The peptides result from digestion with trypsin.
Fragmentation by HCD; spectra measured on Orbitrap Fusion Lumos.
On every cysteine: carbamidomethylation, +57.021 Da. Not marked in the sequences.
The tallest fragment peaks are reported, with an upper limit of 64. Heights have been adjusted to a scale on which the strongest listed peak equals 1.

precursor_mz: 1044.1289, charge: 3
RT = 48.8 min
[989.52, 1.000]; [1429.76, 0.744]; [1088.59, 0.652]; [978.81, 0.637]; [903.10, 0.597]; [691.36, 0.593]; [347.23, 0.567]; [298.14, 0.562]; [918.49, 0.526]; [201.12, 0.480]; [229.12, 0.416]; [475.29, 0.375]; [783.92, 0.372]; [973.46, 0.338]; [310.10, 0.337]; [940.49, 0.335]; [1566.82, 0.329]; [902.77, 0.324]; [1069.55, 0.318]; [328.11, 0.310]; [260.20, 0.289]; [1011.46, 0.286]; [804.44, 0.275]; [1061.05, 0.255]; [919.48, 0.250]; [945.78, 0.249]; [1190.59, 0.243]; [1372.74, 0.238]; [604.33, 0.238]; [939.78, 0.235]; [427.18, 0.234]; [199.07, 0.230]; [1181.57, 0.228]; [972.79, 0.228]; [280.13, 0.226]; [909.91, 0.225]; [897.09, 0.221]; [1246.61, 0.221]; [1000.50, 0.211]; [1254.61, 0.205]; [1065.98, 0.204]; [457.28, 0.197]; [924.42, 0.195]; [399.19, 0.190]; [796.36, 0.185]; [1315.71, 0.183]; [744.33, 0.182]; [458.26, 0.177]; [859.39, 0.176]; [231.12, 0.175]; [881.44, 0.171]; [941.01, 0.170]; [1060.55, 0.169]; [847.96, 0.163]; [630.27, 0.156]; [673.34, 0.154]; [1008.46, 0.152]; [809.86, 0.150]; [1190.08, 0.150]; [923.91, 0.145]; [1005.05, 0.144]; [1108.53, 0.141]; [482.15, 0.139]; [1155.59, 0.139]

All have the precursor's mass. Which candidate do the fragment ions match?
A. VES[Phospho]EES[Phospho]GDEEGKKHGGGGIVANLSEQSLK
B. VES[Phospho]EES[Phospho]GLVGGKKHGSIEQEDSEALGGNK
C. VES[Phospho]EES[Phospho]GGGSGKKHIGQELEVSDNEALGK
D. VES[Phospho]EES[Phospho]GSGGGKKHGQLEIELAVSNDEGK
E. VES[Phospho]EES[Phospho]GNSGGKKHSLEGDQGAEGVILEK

A fits best.

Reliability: very strong
Fragment ions: 201.12 a2; 229.12 b2; 260.20 y2; 298.14 b3-H3PO4; 347.23 y3; 427.18 b4-H3PO4; 457.28 y4-H2O; 458.26 y4-NH3; 475.29 y4; 604.33 y5; 673.34 y6-H2O; 691.36 y6; 783.92 y16 2+; 804.44 y7; 847.96 y17 2+; 918.49 y8; 989.52 y9; 1005.05 y20 2+; 1011.46 p-H3PO4 3+; 1060.55 y21-H2O 2+; 1061.05 y21-NH3 2+; 1069.55 y21 2+; 1088.59 y10; 1155.59 y23 2+; 1254.61 y25-H3PO4 2+; 1315.71 y13; 1372.74 y14; 1429.76 y15; 1566.82 y16